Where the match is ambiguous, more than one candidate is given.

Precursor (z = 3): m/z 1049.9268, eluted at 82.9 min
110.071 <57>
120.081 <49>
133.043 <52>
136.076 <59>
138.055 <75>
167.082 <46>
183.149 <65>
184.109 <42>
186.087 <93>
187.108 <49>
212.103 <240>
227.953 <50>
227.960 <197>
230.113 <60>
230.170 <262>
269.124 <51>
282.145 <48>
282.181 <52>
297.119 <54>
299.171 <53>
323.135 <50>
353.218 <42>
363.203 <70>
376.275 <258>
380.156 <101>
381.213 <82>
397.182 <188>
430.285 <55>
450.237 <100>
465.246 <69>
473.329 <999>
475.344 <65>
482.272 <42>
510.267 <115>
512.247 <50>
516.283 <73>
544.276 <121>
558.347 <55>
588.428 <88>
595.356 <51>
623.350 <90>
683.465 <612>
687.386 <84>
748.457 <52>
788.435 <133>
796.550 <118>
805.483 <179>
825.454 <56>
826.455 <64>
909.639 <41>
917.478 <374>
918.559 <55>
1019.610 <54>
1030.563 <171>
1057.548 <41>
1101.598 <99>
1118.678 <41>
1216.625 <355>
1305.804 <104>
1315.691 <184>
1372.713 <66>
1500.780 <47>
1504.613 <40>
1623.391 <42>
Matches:
#1 (tmt)-SLGAETELADVGQQTLPNGQIIPLPK(tmt)	0.99
Modifications: a TMT 6/10/11-plex tag on the N-terminus and a TMT 6/10/11-plex tag on K26; Formula: C134[13C]8H237N33[15N]2O44; Calculated monoisotopic mass: 3146.7593 Da; Precursor mass error: -0.2 ppm; Intensity explained: 67%; Backbone bonds with an ion: 17 of 25; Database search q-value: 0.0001; Protein match: Carnosine dipeptidase 2, isoform A (Cndp2, Q8MT58); Taxon: Drosophila melanogaster
Peak identities: 473.329 -> y2, 683.465 -> y4, 917.478 -> b7, 1216.625 -> b10, 230.170 -> cleaved tag, 376.275 -> y1, 212.103 -> int(PN), 397.182 -> int(PNGQ), 1315.691 -> b11, 1030.563 -> b8, 788.435 -> b6, 796.550 -> y5, 510.267 -> int(PNGQI), 1305.804 -> y10, 1101.598 -> b9, 186.087 -> int(GQ), 623.350 -> int(PNGQII), 687.386 -> b5, 1372.713 -> b12, 230.113 -> int(QT), 430.285 -> b2, 558.347 -> b4, 299.171 -> int(GQI), 269.124 -> int(PNG), 1500.780 -> b13, 184.109 -> int(PN-CO), 909.639 -> y6

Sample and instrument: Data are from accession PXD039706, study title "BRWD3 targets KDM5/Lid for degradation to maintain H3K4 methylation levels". The sample under study is from Drosophila melanogaster. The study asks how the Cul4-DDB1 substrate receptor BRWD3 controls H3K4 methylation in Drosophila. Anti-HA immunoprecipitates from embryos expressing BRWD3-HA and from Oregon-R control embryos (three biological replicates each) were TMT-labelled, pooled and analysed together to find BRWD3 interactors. Conditions of this sample: material: embryos; time: 18-24 h after egg laying; extract: anti-HA immunoprecipitation; mixed conditions: BRWD3-HA IP and Oregon-R control IP, 3 replicates each. Protease for the digest: trypsin. Fragmentation by HCD; spectra measured on Orbitrap Fusion.